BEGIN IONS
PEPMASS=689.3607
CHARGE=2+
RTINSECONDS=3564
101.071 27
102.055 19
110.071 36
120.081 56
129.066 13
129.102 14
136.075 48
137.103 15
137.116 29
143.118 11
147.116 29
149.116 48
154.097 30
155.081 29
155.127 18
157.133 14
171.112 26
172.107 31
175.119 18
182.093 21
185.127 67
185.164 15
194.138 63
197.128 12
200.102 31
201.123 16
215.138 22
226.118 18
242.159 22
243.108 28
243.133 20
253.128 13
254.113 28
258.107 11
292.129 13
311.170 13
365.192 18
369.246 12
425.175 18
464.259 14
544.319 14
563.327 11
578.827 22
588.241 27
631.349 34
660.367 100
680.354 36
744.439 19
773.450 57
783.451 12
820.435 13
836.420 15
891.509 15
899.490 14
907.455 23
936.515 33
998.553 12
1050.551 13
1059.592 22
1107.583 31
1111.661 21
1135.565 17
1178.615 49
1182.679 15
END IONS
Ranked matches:
1) QAAGNYIGSFLAR(+10) - 0.99
Mods: a heavy SILAC label on R13
Calculated monoisotopic mass: 1376.7076 Da
Precursor error: -0.6 ppm
Bonds covered: 8 of 12
Precursor neutral mass: 1376.707 Da
Order not shown by the fragments: Q1-A2, G8-F10, L11-A12
Assigned peaks: 101.071 a1, 120.081 imm(F), 129.066 int(AG), 136.075 imm(Y), 143.118 int(IG-CO), 171.112 int(IG), 172.107 a2, 182.093 b2-H2O, 185.127 y1, 200.102 b2, 243.108 int(AGN), 253.128 b3-H2O, 254.113 b3-NH3, 292.129 int(GSF), 369.246 y3, 425.175 b5-NH3, 588.241 b6-NH3, 660.367 y6, 680.354 precursor-H2O++, 773.450 y7, 936.515 y8, 1050.551 y9, 1107.583 y10, 1178.615 y11

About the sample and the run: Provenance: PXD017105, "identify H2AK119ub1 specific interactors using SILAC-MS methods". organism=Homo sapiens. Sample conditions: strain: HEK293T; material: nuclear extract pull-down; extract: mononucleosome pull-down, in-gel digest; bait: H2AK119ub1 mononucleosome and unmodified H2A mononucleosome mixed. The peptides come from proteins digested with trypsin. Spectra were acquired by HCD fragmentation; the instrument was Q Exactive.